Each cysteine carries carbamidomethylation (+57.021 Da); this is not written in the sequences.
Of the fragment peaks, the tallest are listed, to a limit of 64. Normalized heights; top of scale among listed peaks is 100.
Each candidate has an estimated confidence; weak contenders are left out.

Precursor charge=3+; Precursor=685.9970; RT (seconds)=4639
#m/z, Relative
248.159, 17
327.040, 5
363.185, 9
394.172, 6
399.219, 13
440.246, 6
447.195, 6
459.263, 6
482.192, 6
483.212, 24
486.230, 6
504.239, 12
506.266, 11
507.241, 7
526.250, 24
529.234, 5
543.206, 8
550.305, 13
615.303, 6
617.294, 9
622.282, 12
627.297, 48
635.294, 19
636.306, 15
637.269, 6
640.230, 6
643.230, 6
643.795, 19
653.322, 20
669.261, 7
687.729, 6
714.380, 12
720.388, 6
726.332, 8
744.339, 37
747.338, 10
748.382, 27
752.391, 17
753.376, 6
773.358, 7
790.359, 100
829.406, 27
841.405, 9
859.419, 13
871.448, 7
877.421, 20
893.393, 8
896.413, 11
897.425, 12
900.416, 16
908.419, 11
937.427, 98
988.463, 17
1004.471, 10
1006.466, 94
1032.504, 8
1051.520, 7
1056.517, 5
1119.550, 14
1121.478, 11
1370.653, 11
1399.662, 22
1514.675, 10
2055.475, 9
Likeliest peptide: YVDKEIEEIFYTYDTK [near certain]
Chemical formula: C96H138N18O32 | Mass error: -1.6 ppm | Matched intensity: 54% | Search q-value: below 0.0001 | Precursor neutral mass: 2054.969 Da | Residues the ladder does not order: Y1-V2, D3-K4, T15-K16
Peak assignments:
| m/z | ion |
|---|---|
| 248.159 | y2 |
| 363.185 | y3 |
| 506.266 | b4 |
| 526.250 | y4 |
| 543.206 | YTYD internal |
| 617.294 | b5-H2O |
| 627.297 | y5 |
| 635.294 | b5 |
| 720.388 | a6 |
| 748.382 | b6 |
| 790.359 | y6 |
| 859.419 | b7-H2O |
| 877.421 | b7 |
| 896.413 | b14-NH3(2+) |
| 897.425 | y14(2+) |
| 937.427 | y7 |
| 988.463 | b8-H2O |
| 1006.466 | b8 |
| 1032.504 | y8-H2O |
| 1119.550 | b9 |

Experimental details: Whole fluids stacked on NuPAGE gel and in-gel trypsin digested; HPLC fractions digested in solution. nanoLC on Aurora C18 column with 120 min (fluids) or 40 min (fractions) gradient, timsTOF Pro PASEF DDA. The enzyme used for digestion was trypsin. The instrument in this experiment was timsTOF Pro.